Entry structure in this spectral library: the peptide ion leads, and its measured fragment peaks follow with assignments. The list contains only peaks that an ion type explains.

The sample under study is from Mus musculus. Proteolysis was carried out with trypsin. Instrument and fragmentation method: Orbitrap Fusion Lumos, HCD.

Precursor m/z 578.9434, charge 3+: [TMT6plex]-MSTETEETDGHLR
> m/z=175.12, h=25, id=y1
> m/z=195.09, h=6, id=internal-GH
> m/z=203.10, h=9, id=internal-TE-CO
> m/z=213.09, h=12, id=internal-TE-H2O
> m/z=213.13, h=4, id=y3++
> m/z=217.08, h=3, id=internal-TD
> m/z=230.17, h=26, id=intact tag
> m/z=231.10, h=9, id=internal-TE
> m/z=241.65, h=7, id=y4++
> m/z=251.15, h=5, id=internal-HL
> m/z=288.20, h=12, id=y2
> m/z=299.16, h=7, id=y5++
> m/z=308.17, h=7, id=internal-GHL
> m/z=310.11, h=7, id=internal-DGH
> m/z=333.22, h=6, id=a1
> m/z=340.68, h=6, id=y6-H2O++
> m/z=361.21, h=19, id=b1
> m/z=405.20, h=8, id=y7-H2O++
> m/z=408.24, h=4, id=y3-NH3
> m/z=425.26, h=8, id=y3
> m/z=448.24, h=30, id=b2
> m/z=465.26, h=6, id=y4-NH3
> m/z=482.28, h=87, id=y4
> m/z=521.30, h=14, id=a3
> m/z=531.28, h=33, id=b3-H2O
> m/z=549.29, h=68, id=b3
> m/z=597.31, h=40, id=y5
> m/z=650.34, h=34, id=a4
> m/z=660.32, h=8, id=b4-H2O
> m/z=678.33, h=100, id=b4
> m/z=680.35, h=5, id=y6-H2O
> m/z=681.33, h=5, id=y6-NH3
> m/z=698.36, h=66, id=y6
> m/z=751.39, h=11, id=a5
> m/z=761.37, h=49, id=b5-H2O
> m/z=779.38, h=48, id=b5
> m/z=809.39, h=15, id=y7-H2O
> m/z=810.38, h=4, id=y7-NH3
> m/z=827.40, h=56, id=y7
> m/z=880.43, h=9, id=a6
> m/z=890.41, h=12, id=b6-H2O
> m/z=908.42, h=33, id=b6
> m/z=938.43, h=13, id=y8-H2O
> m/z=956.44, h=30, id=y8
> m/z=1037.47, h=10, id=b7
> m/z=1057.49, h=16, id=y9
> m/z=1253.54, h=4, id=b9
> m/z=1310.56, h=5, id=b10
Match confidence: 99%

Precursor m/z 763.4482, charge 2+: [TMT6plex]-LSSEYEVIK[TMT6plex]
> m/z=136.08, h=15, id=imm. Y
> m/z=230.17, h=100, id=intact tag
> m/z=315.26, h=15, id=a1
> m/z=343.25, h=17, id=b1
> m/z=376.28, h=76, id=y1
> m/z=392.18, h=8, id=internal-YEV
> m/z=402.29, h=3, id=a2
> m/z=430.29, h=13, id=b2
> m/z=489.36, h=25, id=y2
> m/z=517.32, h=4, id=b3
> m/z=588.43, h=13, id=y3
> m/z=618.37, h=11, id=a4
> m/z=646.36, h=21, id=b4
> m/z=717.47, h=9, id=y4
> m/z=754.44, h=5, id=prec-H2O++
> m/z=781.43, h=7, id=a5
> m/z=809.42, h=12, id=b5
> m/z=880.53, h=13, id=y5
> m/z=910.47, h=9, id=a6
> m/z=938.47, h=40, id=b6
> m/z=1037.54, h=28, id=b7
> m/z=1150.62, h=11, id=b8
> m/z=1183.64, h=16, id=y8
Match confidence: 99%

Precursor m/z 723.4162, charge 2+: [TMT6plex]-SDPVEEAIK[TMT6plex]
> m/z=169.13, h=2, id=internal-PV-CO
> m/z=197.13, h=2, id=internal-PV
> m/z=230.17, h=32, id=intact tag
> m/z=289.21, h=4, id=a1
> m/z=317.20, h=11, id=b1
> m/z=326.17, h=3, id=internal-PVE
> m/z=330.13, h=2, id=internal-EEA
> m/z=376.28, h=32, id=y1
> m/z=414.22, h=4, id=b2-H2O
> m/z=432.23, h=100, id=b2
> m/z=455.21, h=3, id=internal-PVEE
> m/z=489.36, h=14, id=y2
> m/z=526.25, h=6, id=internal-PVEEA
> m/z=529.28, h=4, id=b3
> m/z=560.40, h=20, id=y3
> m/z=600.36, h=6, id=a4
> m/z=628.35, h=9, id=b4
> m/z=639.34, h=2, id=internal-PVEEAI
> m/z=671.43, h=2, id=y4-H2O
> m/z=689.44, h=15, id=y4
> m/z=714.41, h=7, id=prec-H2O++
> m/z=729.40, h=5, id=a5
> m/z=757.39, h=16, id=b5
> m/z=800.47, h=3, id=y5-H2O
> m/z=818.48, h=15, id=y5
> m/z=858.44, h=4, id=a6
> m/z=886.44, h=22, id=b6
> m/z=917.55, h=4, id=y6
> m/z=929.48, h=3, id=a7
> m/z=939.46, h=1, id=b7-H2O
> m/z=957.47, h=24, id=b7
> m/z=996.59, h=4, id=y7-H2O
> m/z=1014.60, h=78, id=y7
> m/z=1042.56, h=3, id=a8
> m/z=1070.56, h=13, id=b8
> m/z=1111.62, h=1, id=y8-H2O
> m/z=1129.63, h=7, id=y8
Match confidence: 99%

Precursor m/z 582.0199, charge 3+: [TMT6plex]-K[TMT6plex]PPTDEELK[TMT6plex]
> m/z=230.17, h=78, id=intact tag
> m/z=294.22, h=21, id=b1++
> m/z=296.16, h=2, id=internal-PPT
> m/z=314.13, h=3, id=internal-PTD
> m/z=342.74, h=7, id=b2++
> m/z=376.28, h=33, id=y1
> m/z=411.19, h=12, id=internal-PPTD
> m/z=441.79, h=7, id=b4++
> m/z=489.36, h=29, id=y2
> m/z=499.31, h=65, id=b5++
> m/z=530.79, h=9, id=y7++
> m/z=540.23, h=7, id=internal-PPTDE
> m/z=559.43, h=19, id=a1
> m/z=563.83, h=13, id=b6++
> m/z=570.31, h=4, id=y8-H2O++
> m/z=572.22, h=2, id=internal-PTDEE
> m/z=576.02, h=15, id=prec-H2O+++
> m/z=579.32, h=64, id=y8++
> m/z=587.43, h=60, id=b1
> m/z=600.39, h=3, id=y3-H2O
> m/z=618.40, h=18, id=y3
> m/z=628.35, h=33, id=b7++
> m/z=669.27, h=11, id=internal-PPTDEE
> m/z=684.89, h=11, id=b8++
> m/z=729.43, h=8, id=y4-H2O
> m/z=747.45, h=49, id=y4
> m/z=844.46, h=3, id=y5-H2O
> m/z=862.47, h=22, id=y5
> m/z=945.51, h=3, id=y6-H2O
> m/z=963.52, h=18, id=y6
> m/z=997.61, h=8, id=b5
> m/z=1042.56, h=3, id=y7-H2O
> m/z=1060.57, h=30, id=y7
> m/z=1126.65, h=3, id=b6
> m/z=1139.61, h=8, id=y8-H2O
> m/z=1157.62, h=100, id=y8
> m/z=1227.70, h=3, id=a7
> m/z=1255.69, h=8, id=b7
> m/z=1368.78, h=3, id=b8
Match confidence: 99%

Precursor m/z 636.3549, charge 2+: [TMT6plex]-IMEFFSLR
> m/z=120.08, h=48, id=imm. F
> m/z=157.11, h=2, id=y1-H2O
> m/z=158.09, h=17, id=y1-NH3
> m/z=173.13, h=13, id=internal-SL-CO
> m/z=175.12, h=65, id=y1
> m/z=201.12, h=6, id=internal-SL
> m/z=230.17, h=82, id=intact tag
> m/z=233.10, h=2, id=internal-ME-CO
> m/z=235.11, h=3, id=internal-FS
> m/z=261.09, h=16, id=internal-ME
> m/z=267.15, h=4, id=internal-FF-CO
> m/z=271.18, h=11, id=y2-NH3
> m/z=277.12, h=3, id=internal-EF
> m/z=288.20, h=9, id=y2
> m/z=295.14, h=4, id=internal-FF
> m/z=315.26, h=29, id=a1
> m/z=343.25, h=40, id=b1
> m/z=358.21, h=11, id=y3-NH3
> m/z=364.17, h=6, id=internal-FFS-H2O
> m/z=375.24, h=8, id=y3
> m/z=382.18, h=4, id=internal-FFS
> m/z=408.16, h=13, id=internal-MEF
> m/z=446.30, h=3, id=a2
> m/z=474.29, h=22, id=b2
> m/z=505.28, h=6, id=y4-NH3
> m/z=522.30, h=8, id=y4
> m/z=555.23, h=3, id=internal-MEFF
> m/z=575.34, h=13, id=a3
> m/z=603.34, h=87, id=b3
> m/z=627.35, h=13, id=prec-H2O++
> m/z=651.36, h=2, id=y5-H2O
> m/z=652.34, h=5, id=y5-NH3
> m/z=669.37, h=48, id=y5
> m/z=722.41, h=18, id=a4
> m/z=732.40, h=3, id=b4-H2O
> m/z=750.41, h=100, id=b4
> m/z=780.40, h=2, id=y6-H2O
> m/z=798.41, h=20, id=y6
> m/z=869.48, h=17, id=a5
> m/z=897.47, h=43, id=b5
> m/z=911.44, h=3, id=y7-H2O
> m/z=912.43, h=4, id=y7-NH3
> m/z=929.45, h=72, id=y7
> m/z=956.51, h=14, id=a6
> m/z=966.49, h=32, id=b6-H2O
> m/z=984.51, h=46, id=b6
> m/z=1079.58, h=5, id=b7-H2O
Match confidence: 99%